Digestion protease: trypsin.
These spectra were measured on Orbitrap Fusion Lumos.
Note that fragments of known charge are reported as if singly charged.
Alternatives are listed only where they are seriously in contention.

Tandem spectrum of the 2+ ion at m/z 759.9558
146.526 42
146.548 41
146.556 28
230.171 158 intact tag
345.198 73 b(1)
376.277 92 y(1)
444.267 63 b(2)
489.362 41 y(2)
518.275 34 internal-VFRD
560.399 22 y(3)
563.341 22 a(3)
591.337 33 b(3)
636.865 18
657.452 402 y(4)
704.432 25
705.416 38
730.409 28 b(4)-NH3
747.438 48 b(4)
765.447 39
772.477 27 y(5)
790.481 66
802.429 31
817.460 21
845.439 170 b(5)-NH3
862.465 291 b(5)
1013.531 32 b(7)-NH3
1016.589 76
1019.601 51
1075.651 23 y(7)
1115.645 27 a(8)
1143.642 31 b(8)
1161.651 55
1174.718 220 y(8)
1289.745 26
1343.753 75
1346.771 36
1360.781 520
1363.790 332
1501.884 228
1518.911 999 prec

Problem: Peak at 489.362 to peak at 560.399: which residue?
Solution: The residue mass of alanine (A) is 71.037, which matches the gap of 71.037.

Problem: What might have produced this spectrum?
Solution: [TMT6plex]-DVFRDPALK[TMT6plex]
Match probability: 99%

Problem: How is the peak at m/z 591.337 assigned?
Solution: Ion b(3) is the peak at m/z 591.337: the first 3 residues (DVF), charge 1+.